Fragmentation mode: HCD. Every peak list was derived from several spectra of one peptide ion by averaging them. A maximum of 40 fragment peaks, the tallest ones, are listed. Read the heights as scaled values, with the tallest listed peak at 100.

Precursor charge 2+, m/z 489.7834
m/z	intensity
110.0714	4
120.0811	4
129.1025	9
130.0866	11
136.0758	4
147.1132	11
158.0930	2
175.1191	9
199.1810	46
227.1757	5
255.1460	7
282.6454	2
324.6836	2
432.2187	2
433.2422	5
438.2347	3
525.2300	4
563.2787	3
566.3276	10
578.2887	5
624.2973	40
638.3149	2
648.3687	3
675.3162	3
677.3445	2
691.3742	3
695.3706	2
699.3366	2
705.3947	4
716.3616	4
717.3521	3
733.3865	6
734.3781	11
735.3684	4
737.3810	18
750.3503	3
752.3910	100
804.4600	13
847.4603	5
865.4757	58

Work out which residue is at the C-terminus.
Lysine, K.

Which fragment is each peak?
752.3910,y7
865.4757,y8
199.1810,a2
147.1132,y1
130.0866,y1-NH3
734.3781,y7-H2O
129.1025,y1-H2O
733.3865,b7
227.1757,b2
847.4603,y8-H2O
433.2422,y8^2
716.3616,b7-NH3
705.3947,a7
735.3684,y7-NH3
563.2787,b5
695.3706,y6

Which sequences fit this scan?
IIGEQLGVK with a sodium ion in place of a proton (+21.982 Da); the site is not settled - 0.99

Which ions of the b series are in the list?
b2, b5 and b7.

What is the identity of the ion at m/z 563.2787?
You are looking at b5 at m/z 563.2787, which corresponds to the first 5 residues (IIGEQ), charge 1+.

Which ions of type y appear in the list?
y1, y6, y7 and y8.